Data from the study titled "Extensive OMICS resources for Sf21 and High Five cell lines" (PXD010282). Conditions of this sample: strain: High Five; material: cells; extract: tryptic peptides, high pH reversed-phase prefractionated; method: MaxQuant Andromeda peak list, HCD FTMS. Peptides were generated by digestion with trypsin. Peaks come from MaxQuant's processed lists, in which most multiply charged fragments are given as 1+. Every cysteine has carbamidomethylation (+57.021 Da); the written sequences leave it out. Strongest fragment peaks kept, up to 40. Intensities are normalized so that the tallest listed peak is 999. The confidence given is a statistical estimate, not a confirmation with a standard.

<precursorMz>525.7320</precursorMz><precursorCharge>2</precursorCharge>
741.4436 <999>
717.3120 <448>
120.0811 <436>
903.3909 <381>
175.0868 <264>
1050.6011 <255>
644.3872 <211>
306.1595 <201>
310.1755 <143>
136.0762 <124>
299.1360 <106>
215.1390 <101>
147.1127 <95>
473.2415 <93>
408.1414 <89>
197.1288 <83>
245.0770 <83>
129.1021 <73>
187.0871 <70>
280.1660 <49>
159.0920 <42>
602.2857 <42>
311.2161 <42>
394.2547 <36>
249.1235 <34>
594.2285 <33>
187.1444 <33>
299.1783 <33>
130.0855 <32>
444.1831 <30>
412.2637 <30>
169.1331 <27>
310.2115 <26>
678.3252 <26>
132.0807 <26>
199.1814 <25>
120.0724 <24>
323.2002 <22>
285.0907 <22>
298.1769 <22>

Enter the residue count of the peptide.
7 residues long.

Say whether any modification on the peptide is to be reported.
Nope.

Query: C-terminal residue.
Lysine, i.e. K.

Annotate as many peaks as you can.
147.1127 -> y1 | 310.1755 -> y2 | 473.2415 -> y3 | 602.2857 -> y4 | 717.3120 -> y5 | 903.3909 -> y6 | 129.1021 -> y1-H2O | 130.0855 -> y1-NH3 | 306.1595 -> a2 | 245.0770 -> internal DE | 408.1414 -> internal DEY | 120.0811 -> F immonium | 136.0762 -> Y immonium | 159.0920 -> W immonium

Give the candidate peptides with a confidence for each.
FWDEYYK
Est. probability: 99%

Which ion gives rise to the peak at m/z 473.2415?
mz=473.2415; ion=y3; description=the last 3 residues (YYK), charge 1+

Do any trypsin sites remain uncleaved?
None were missed.

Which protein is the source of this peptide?
Midasin (LOC118265815, A0A9R0DP61, Spodoptera frugiperda), residues 2876 to 2882 (not unique: other genes encoding it, 2).

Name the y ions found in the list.
y1, y2, y3, y4, y5 and y6.